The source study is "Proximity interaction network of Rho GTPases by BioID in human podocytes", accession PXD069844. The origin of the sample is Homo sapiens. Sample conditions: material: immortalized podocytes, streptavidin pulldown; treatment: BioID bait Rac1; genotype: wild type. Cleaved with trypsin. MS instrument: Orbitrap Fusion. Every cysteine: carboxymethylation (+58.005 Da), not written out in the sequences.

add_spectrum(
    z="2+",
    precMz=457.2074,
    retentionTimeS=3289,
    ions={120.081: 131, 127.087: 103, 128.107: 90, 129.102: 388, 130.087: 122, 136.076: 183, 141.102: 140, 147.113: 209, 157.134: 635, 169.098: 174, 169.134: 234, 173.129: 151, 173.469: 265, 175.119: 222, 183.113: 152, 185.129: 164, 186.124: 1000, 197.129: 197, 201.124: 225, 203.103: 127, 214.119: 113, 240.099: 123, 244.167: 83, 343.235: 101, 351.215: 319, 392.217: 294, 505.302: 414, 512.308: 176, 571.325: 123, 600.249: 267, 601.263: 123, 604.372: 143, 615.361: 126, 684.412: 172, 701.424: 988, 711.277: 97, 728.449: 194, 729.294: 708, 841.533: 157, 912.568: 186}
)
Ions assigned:
175.119: y1
600.249: y4
729.294: y5
185.129: b2
711.277: y5-18
157.134: a2
136.076: Imm-Y
Best candidate: AIECYTR (prob. 0.90)
Calculated monoisotopic mass: 912.4011 Da
Precursor error: -1.0 ppm
Intensity explained: 23%
Backbone bonds with an ion: 3 of 6
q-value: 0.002
Protein: RNA polymerase II-associated protein 3 (RPAP3, Q9H6T3)
Neutral mass: 912.400 Da
Residues whose order the peaks leave open: A1-I2, C4-T6